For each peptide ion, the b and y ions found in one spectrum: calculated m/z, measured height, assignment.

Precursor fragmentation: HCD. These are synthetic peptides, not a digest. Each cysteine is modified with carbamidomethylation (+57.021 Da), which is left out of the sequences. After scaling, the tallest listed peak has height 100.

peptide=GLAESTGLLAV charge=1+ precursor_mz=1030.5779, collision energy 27
189.123 4 y2
242.150 16 b3
302.207 9 y3
371.193 17 b4
415.292 5 y4
458.225 6 b5
559.272 32 b6
573.361 7 y6
616.294 32 b7
660.393 14 y7
729.378 100 b8
842.462 83 b9
913.499 44 b10

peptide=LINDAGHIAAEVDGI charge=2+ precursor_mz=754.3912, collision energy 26
132.102 22 y1
189.123 49 y2
227.175 43 b2
304.150 59 y3
341.218 9 b3
403.219 27 y4
453.246 2 b9²⁺
456.245 9 b4
488.764 6 b10²⁺
527.282 4 b5
532.261 11 y5
553.285 54 b11²⁺
584.304 2 b6
602.820 12 b12²⁺
603.298 12 y6
641.307 3 y13²⁺
660.333 31 b13²⁺
674.336 4 y7
688.844 24 b14²⁺
721.363 17 b7
834.447 33 b8
905.484 46 b9
976.521 40 b10
981.500 8 y10
1052.537 6 y11
1105.564 100 b11
1167.564 7 y12
1204.632 64 b12
1281.607 27 y13
1319.659 23 b13
1376.680 17 b14
1394.691 2 y14

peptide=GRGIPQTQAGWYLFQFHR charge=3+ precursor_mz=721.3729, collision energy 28
175.119 35 y1
312.178 17 y2
367.690 12 y5²⁺
384.235 45 b4
424.232 15 y6²⁺
455.249 23 b9²⁺
459.246 22 y3
483.759 13 b10²⁺
505.764 17 y7²⁺
576.799 29 b11²⁺
587.305 27 y4
598.804 12 y8²⁺
609.347 24 b6
627.314 20 y9²⁺
658.331 37 b12²⁺
710.394 15 b7
714.873 13 b13²⁺
734.373 100 y5
777.386 11 y12²⁺
788.407 10 b14²⁺
838.453 29 b8
847.457 89 y6
852.436 16 b15²⁺
889.942 22 y14²⁺
909.490 23 b9
966.512 63 b10
1010.521 77 y7
1152.591 21 b11
1196.600 20 y8
1253.621 40 y9
1315.654 19 b12
1324.659 29 y10

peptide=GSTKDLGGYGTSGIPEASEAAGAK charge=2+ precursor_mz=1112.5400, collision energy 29
147.113 4 y1
218.150 4 y2
275.171 14 y3
346.208 13 y4
374.203 2 b4
417.246 16 y5
489.230 23 b5
546.288 5 y6
602.314 21 b6
633.320 11 y7
659.336 10 b7
704.357 12 y8
716.357 6 b8
833.400 4 y9
879.421 16 b9
930.453 100 y10
936.442 5 b10
989.989 4 y21²⁺
1037.490 6 b11
1039.487 2 b23²⁺
1040.513 5 y22²⁺
1043.537 4 y11
1100.558 9 y12
1124.522 4 b12
1181.543 3 b13
1187.590 14 y13
1288.638 7 y14
1294.627 32 b14
1345.659 22 y15
1508.723 6 y16
1520.723 3 b16
1565.744 9 y17
1591.760 2 b17
1622.766 17 y18
1735.850 4 y19
1850.877 4 y20
1878.872 1 b20

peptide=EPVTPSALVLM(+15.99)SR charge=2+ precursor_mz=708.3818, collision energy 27
227.103 3 b2
262.151 3 y2
326.171 3 b3
427.219 11 b4
495.276 44 y9²⁺
522.270 13 y4
545.800 18 y10²⁺
621.339 12 y5
643.860 4 y12²⁺
734.423 13 y6
805.460 10 y7
892.492 8 y8
989.545 100 y9
1090.593 15 y10
1189.661 5 y11

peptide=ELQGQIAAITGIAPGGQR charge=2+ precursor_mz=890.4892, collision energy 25
175.119 4 y1
243.134 3 b2
303.178 1 y2
360.199 2 y3
371.193 11 b3
417.220 3 y4
428.214 4 b4
514.273 100 y5
556.273 18 b5
585.310 76 y6
669.357 24 b6
698.394 8 y7
740.394 15 b7
755.416 45 y8
769.426 7 y16²⁺
811.431 21 b8
856.464 74 y9
924.515 19 b9
969.548 34 y10
1025.563 8 b10
1040.585 37 y11
1082.584 4 b11
1111.622 57 y12
1195.668 7 b12
1224.706 20 y13
1266.705 7 b13
1352.765 3 y14
1409.786 10 y15

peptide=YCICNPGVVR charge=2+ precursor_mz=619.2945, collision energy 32
175.119 10 y1
274.187 8 y2
324.101 63 b2
373.256 2 y3
430.277 5 y4
437.185 7 b3
457.747 1 y8²⁺
527.330 60 y5
537.763 5 y9²⁺
597.216 1 b4
641.373 33 y6
801.404 100 y7
914.488 97 y8
1074.518 10 y9

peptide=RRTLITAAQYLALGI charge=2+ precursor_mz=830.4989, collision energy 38
132.102 6 y1
189.123 12 y2
302.207 8 y3
406.759 6 b7²⁺
442.277 13 b8²⁺
506.307 100 b9²⁺
587.838 81 b10²⁺
644.380 70 b11²⁺
679.899 59 b12²⁺
736.441 7 b13²⁺
764.952 8 b14²⁺
883.547 6 b8
1011.606 13 b9
1174.669 6 b10

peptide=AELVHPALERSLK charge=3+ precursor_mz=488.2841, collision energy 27
147.113 3 y1
201.087 35 b2
314.171 11 b3
413.239 1 b4
457.277 24 y8²⁺
525.806 47 y9²⁺
550.298 2 b5
575.341 29 y10²⁺
631.883 100 y11²⁺
632.373 64 y5
658.870 2 b12²⁺
696.404 27 y12²⁺
745.457 3 y6
816.494 3 y7
913.547 32 y8

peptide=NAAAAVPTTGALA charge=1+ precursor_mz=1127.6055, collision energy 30
186.087 4 b2
203.139 3 y2
257.124 16 b3
328.162 23 b4
399.199 42 b5
432.245 10 y5
498.267 18 b6
630.346 100 y7
729.414 9 y8

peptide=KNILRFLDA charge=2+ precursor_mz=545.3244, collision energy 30
205.082 12 y2
243.145 7 b2
313.211 2 b5²⁺
356.229 8 b3
386.745 3 b6²⁺
443.287 18 b7²⁺
465.234 2 y4
469.313 2 b4
500.801 48 b8²⁺
621.336 16 y5
625.414 5 b5
734.420 38 y6
772.483 4 b6
847.504 47 y7
885.567 7 b7
961.547 100 y8

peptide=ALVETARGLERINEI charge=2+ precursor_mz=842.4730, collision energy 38
185.128 100 b2
284.197 32 b3
413.239 11 b4
585.833 5 y10²⁺
598.841 26 b11²⁺
636.357 37 y11²⁺
644.373 21 y5
712.404 16 b13²⁺
741.425 16 b7
750.412 5 y13²⁺
773.415 11 y6
776.926 32 b14²⁺
911.531 11 b9
943.521 42 y8
1040.573 26 b10